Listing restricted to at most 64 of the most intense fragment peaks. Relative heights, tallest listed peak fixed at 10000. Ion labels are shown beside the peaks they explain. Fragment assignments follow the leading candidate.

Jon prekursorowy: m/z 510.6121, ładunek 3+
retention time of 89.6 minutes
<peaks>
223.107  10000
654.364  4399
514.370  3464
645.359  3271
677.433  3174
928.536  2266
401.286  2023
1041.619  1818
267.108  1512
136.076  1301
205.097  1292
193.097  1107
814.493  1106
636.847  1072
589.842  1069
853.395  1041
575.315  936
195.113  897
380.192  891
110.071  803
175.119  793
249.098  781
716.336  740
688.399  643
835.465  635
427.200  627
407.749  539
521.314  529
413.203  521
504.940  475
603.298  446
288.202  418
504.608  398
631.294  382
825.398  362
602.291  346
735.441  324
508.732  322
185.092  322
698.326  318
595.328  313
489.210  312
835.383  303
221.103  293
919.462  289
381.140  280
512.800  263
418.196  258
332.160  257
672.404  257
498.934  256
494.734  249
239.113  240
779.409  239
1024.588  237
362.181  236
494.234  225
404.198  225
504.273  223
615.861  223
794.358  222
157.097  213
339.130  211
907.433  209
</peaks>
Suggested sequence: unidentified
Observed mass: 1528.814 Da

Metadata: The sample was prepared from Saccharomyces cerevisiae. Protease used: trypsin. Mass spectrometer: Orbitrap Fusion Lumos.